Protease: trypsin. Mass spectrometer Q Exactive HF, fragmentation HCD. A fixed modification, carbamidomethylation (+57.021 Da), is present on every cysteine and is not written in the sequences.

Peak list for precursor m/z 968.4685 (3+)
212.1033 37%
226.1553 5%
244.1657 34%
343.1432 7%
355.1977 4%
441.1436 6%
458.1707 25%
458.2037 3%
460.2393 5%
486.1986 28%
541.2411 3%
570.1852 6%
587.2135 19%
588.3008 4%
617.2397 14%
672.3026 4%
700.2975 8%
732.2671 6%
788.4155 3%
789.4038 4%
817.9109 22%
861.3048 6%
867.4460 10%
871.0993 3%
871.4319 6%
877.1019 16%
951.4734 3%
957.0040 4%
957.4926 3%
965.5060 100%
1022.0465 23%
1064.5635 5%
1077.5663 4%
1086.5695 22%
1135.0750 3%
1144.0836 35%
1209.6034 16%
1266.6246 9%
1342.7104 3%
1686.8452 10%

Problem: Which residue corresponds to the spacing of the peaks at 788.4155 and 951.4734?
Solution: Gap 163.0579: tyrosine (Y), residue mass 163.0633.

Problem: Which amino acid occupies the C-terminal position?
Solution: That is lysine (K).

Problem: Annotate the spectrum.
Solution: y2 (244.17); y4 (460.24); y5 (588.30); y7 (788.42); y8 (951.47); y9 (1064.56); y15++ (789.40); y16++ (817.91); y17++ (867.45); y19++ (965.51); y20++ (1022.05); y21++ (1086.57); y22++ (1144.08); y23++ (1209.60); y24++ (1266.62); y25+++ (877.10); b4 (486.20); b5 (617.24); b6 (732.27); b7 (861.30); y2-H2O (226.16); y3-H2O (355.20); y21-H2O++ (1077.57); y22-H2O++ (1135.08); a4 (458.20); internal PN (212.10); internal PNM (343.14); internal PNMD (458.17); internal PNMDE (587.21); internal PNMDEL (700.30)

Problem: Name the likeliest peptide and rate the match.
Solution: {"(-17.03)-QYPNMDELPVVGGAGRGDLYSIQSEPK": 0.99}